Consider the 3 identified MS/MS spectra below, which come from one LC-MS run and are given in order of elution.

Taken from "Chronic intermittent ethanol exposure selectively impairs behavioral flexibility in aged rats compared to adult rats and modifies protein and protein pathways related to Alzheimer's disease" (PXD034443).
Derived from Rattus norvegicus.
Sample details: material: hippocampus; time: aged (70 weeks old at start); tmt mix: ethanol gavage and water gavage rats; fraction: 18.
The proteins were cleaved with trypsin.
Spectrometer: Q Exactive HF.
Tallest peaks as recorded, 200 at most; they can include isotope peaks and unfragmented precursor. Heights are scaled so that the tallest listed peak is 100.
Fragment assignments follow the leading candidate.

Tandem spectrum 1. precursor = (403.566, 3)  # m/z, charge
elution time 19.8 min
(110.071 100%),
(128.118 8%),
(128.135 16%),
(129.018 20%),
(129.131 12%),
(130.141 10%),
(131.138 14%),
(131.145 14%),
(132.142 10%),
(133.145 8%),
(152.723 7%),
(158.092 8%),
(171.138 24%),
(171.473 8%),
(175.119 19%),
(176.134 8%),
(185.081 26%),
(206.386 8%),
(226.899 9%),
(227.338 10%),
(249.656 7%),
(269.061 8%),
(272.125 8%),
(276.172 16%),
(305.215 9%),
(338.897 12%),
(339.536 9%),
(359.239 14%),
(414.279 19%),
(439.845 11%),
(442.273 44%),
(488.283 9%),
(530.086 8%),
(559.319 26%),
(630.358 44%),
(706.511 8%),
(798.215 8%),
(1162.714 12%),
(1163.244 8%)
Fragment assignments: 110.071 immonium H, 630.358 y6, 442.273 b1, 559.319 y5, 414.279 a1, 175.119 y1, 128.135 reporter ion, 131.145 reporter ion, 131.138 reporter ion, 359.239 y3, 129.131 reporter ion, 130.141 reporter ion, 132.142 reporter ion, 305.215 intact tag, 488.283 y4, 272.125 internal AAE, 158.092 y1-NH3, 133.145 reporter ion
Match: [+304.2071]-HHAAEALR (firm, 99%)
Calculated monoisotopic mass: 1207.6746 Da
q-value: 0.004
Precursor neutral mass: 1207.676 Da

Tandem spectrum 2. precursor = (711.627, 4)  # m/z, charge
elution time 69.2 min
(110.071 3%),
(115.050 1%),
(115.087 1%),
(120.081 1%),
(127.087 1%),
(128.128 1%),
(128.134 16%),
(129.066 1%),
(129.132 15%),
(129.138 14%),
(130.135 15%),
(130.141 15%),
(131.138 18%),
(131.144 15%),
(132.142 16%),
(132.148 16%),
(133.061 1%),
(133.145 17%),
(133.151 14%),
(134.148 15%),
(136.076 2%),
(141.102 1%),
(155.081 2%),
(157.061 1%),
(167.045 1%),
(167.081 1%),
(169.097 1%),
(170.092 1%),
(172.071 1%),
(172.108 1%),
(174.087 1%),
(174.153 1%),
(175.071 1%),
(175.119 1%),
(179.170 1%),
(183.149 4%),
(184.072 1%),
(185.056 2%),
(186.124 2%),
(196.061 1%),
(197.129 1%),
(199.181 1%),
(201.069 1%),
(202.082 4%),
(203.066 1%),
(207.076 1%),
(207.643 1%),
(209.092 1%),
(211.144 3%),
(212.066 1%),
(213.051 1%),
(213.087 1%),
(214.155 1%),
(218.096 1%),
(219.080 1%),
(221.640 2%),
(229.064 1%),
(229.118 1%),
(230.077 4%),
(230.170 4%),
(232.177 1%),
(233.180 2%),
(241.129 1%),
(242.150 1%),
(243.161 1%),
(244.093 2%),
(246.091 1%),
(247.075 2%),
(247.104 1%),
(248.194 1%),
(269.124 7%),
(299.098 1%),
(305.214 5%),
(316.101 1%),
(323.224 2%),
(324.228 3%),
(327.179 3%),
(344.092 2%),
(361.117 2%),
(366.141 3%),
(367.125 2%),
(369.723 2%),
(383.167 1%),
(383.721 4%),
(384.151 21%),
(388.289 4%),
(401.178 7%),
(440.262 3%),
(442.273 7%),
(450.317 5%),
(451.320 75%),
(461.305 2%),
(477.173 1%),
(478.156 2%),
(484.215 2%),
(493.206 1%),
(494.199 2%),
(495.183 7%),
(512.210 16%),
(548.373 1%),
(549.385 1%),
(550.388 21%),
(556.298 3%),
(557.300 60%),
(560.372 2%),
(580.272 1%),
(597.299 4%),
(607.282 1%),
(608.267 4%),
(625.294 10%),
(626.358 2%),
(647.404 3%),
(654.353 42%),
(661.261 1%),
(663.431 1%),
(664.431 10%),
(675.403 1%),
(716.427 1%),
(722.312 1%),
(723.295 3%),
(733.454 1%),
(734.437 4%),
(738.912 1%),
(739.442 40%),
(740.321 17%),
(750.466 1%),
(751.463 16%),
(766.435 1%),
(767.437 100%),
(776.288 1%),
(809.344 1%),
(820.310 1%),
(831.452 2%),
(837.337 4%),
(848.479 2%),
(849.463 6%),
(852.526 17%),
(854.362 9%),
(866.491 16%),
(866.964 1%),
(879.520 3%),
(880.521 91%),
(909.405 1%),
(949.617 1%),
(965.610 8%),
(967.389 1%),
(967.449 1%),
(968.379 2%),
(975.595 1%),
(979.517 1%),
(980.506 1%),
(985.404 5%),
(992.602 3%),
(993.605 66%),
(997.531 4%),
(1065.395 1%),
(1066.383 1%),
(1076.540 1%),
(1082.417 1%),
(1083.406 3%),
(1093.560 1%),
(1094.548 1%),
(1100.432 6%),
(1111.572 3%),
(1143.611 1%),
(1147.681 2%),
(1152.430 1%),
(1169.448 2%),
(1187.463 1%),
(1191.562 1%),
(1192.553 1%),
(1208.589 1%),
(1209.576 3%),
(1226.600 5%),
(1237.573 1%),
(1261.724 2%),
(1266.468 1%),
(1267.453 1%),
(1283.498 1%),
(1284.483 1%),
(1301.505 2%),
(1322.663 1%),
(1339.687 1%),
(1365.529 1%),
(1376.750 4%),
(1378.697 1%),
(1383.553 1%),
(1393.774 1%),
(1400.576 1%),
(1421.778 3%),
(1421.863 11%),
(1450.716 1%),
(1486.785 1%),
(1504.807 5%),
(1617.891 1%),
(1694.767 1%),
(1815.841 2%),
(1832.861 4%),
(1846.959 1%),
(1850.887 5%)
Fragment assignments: 767.437 b4, 880.521 b5, 451.320 y1, 993.605 b6, 557.300 b2, 654.353 b3, 739.442 a4, 384.151 internal PGND, 550.388 y2, 131.138 reporter ion, 852.526 a5, 133.145 reporter ion, 128.134 reporter ion, 866.491 y5, 512.210 internal PGNDQ, 132.148 reporter ion, 751.463 y4, 132.142 reporter ion, 129.132 reporter ion, 130.141 reporter ion, 134.148 reporter ion, 131.144 reporter ion, 130.135 reporter ion, 133.151 reporter ion, 129.138 reporter ion, 664.431 y3, 625.294 internal PGNDQI, 965.610 a6, 442.273 b1, 269.124 internal PGN, 849.463 y5-NH3, 1504.807 b11, 305.214 intact tag, 1850.887 y14, 1226.600 y8, 230.077 internal ND, 734.437 y4-NH3, 183.149 internal PL-CO, 1376.750 b10, 202.082 internal SN, 1832.861 y14-H2O, 997.531 y6, 647.404 y3-NH3, 1111.572 y7, 324.228 internal PLL, 110.071 immonium H, 211.144 internal PL, 1209.576 y8-NH3, 626.358 a3, 155.081 internal PG, 221.640 b1^2+, 244.093 internal DQ, 848.479 y5-H2O, 361.117 internal DNM, 185.056 internal DS-H2O, 1261.724 b9, 247.075 internal MD, 1147.681 b8, 246.091 internal NM, 1339.687 y9, 980.506 y6-NH3, 218.096 internal NM-CO, 1208.589 y8-H2O, 866.964 b13^2+, 203.066 internal DS, 1846.959 b14, 1486.785 b11-H2O, 175.071 internal DS-CO, 1617.891 b12, 1094.548 y7-NH3, 1322.663 y9-NH3, 733.454 y4-H2O, 229.118 internal ID, 127.087 internal PG-CO, 242.150 internal QI, 213.087 internal DP, 975.595 b6-H2O, 979.517 y6-H2O, 219.080 internal MD-CO, 128.128 reporter ion, 1093.560 y7-H2O, 184.072 internal SN-H2O, 174.087 internal SN-CO, 1450.716 y10-NH3, 172.071 internal GN, 214.155 internal QI-CO
Match: [+304.2071]-HDPLLIPGNDQIDNMDSNVK[+304.2071] (firm, 99%)
Calculated monoisotopic mass: 2842.4780 Da
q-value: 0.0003
Precursor neutral mass: 2842.479 Da

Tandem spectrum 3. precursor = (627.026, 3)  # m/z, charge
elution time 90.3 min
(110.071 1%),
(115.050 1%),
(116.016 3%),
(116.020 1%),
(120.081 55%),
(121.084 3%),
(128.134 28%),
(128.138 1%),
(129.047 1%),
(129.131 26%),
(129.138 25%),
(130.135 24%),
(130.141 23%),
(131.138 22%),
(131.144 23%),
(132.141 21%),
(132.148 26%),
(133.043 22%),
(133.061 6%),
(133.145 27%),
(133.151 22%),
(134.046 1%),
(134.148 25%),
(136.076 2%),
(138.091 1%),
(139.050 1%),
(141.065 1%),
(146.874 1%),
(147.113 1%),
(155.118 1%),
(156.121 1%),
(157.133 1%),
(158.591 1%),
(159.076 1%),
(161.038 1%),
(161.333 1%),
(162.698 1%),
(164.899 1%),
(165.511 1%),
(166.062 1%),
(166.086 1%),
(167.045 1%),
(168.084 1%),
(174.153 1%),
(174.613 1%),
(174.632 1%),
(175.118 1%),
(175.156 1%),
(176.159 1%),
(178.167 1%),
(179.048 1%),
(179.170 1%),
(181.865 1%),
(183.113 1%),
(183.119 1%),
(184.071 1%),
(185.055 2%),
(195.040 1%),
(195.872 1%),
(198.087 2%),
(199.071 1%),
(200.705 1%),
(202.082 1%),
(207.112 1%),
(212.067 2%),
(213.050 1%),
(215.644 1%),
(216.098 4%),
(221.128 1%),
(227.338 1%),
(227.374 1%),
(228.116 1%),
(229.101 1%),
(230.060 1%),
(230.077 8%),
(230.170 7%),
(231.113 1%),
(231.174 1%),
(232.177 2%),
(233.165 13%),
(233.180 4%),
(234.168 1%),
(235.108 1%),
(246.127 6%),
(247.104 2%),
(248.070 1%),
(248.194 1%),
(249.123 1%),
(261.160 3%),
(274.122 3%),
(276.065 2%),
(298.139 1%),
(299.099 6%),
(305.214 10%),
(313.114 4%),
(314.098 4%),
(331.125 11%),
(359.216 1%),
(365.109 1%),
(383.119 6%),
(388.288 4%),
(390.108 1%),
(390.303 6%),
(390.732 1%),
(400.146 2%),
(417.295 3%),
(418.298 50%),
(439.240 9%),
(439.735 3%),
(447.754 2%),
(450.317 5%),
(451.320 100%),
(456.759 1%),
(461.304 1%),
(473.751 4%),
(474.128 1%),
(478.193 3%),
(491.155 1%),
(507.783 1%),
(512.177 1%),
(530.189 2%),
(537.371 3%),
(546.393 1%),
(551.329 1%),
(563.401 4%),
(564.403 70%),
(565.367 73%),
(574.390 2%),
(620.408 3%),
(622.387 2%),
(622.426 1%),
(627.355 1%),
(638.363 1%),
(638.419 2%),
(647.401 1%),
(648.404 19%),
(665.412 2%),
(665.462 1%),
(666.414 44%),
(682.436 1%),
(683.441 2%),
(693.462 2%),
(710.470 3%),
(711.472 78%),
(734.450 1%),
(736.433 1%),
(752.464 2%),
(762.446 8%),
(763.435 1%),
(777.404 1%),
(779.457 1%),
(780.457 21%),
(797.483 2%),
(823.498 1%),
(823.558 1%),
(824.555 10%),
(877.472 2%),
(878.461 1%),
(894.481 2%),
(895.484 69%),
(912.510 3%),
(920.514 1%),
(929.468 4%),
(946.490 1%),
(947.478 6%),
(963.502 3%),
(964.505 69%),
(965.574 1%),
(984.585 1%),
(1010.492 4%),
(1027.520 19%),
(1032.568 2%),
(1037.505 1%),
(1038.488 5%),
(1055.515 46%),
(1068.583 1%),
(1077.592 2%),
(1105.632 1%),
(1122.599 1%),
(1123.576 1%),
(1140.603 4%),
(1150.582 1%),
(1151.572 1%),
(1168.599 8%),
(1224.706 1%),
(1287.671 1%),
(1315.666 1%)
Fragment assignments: 451.320 y1, 711.472 y3, 565.367 b2, 564.403 y2, 895.484 b5, 120.081 immonium F, 418.298 b1, 1055.515 b6, 666.414 b3, 128.134 reporter ion, 133.145 reporter ion, 132.148 reporter ion, 129.131 reporter ion, 134.148 reporter ion, 129.138 reporter ion, 130.135 reporter ion, 130.141 reporter ion, 131.144 reporter ion, 133.043 immonium C(cam), 131.138 reporter ion, 133.151 reporter ion, 780.457 b4, 132.141 reporter ion, 1027.520 a6, 648.404 b3-H2O, 233.165 internal IF-CO, 331.125 internal TND, 305.214 intact tag, 824.555 y4, 1168.599 b7, 762.446 b4-H2O, 230.077 internal ND, 390.303 a1, 246.127 internal C[+57.0215]I-CO, 1038.488 b6-NH3, 216.098 internal TN, 1140.603 a7, 313.114 internal TND-H2O, 478.193 internal FTND, 261.160 internal IF, 537.371 a2, 121.084 immonium F iso1, 274.122 internal C[+57.0215]I, 276.065 internal DC[+57.0215], 752.464 a4, 693.462 y3-H2O, 638.419 a3, 198.087 internal TN-H2O, 877.472 b5-H2O, 878.461 b5-NH3, 248.070 internal DC[+57.0215]-CO, 1315.666 b8, 390.108 internal NDC[+57.0215], 202.082 internal ND-CO, 546.393 y2-H2O, 234.168 internal IF-CO iso1, 249.123 internal FT, 491.155 internal TNDC[+57.0215], 1037.505 b6-H2O, 1151.572 b7-NH3, 231.113 internal FT-H2O, 984.585 y5, 221.128 internal FT-CO, 1287.671 a8, 1150.582 b7-H2O, 128.138 reporter ion, 763.435 b4-NH3
Match: [+304.2071]-LFTNDC[+57.0215]IFLK[+304.2071] (firm, 99%)
Calculated monoisotopic mass: 1878.0570 Da
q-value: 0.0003
Precursor neutral mass: 1878.056 Da